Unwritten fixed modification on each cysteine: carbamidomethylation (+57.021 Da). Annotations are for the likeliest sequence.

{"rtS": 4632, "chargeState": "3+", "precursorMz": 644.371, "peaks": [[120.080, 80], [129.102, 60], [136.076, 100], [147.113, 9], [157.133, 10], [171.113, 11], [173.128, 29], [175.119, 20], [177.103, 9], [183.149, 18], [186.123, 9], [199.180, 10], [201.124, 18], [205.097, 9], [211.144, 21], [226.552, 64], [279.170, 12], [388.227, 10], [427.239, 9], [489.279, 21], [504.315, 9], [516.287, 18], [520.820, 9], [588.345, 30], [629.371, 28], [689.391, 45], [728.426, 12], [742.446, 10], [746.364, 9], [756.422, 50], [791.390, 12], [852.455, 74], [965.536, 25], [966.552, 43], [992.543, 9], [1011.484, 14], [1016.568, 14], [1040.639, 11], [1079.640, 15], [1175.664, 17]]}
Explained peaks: y1 +R at 175.119, y4 +NSL at 489.279, y5 +V at 588.345, y6 +T at 689.391, y7 +Y at 852.455, y8 +I at 965.536, y10 +PL at 1175.664, b7 at 756.422, b8++ +P at 427.239, b9 +L at 966.552, b10 +I at 1079.640, a7 at 728.426, int(TV-CO) at 173.128, int(IP-CO) at 183.149, int(TV) at 201.124, int(IP) at 211.144, Imm-Y at 136.076
Peptide matches:
- KLASENIPLIYTVNSLR (0.35)
- KIASENLPLIYTVNSLR (0.30)
- KLASENLPLIYTVNSLR (0.30)
The sequence fits with Ile and with Leu.

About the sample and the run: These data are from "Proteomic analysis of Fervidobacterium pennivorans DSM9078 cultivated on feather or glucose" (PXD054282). Sample source (organism): Fervidobacterium pennivorans DSM 9078. The study asks which enzymes the thermophilic anaerobe Fervidobacterium pennivorans DSM 9078 uses to degrade chicken feather keratin. Cells were grown with feather or glucose as the sole carbon source, and both the cellular proteome and the exoproteome were analysed by label-free shotgun proteomics. Experimental condition: strain: DSM 9078; genome: CP003260. Protease for the digest: trypsin. The instrument in this experiment was Orbitrap Exploris 480.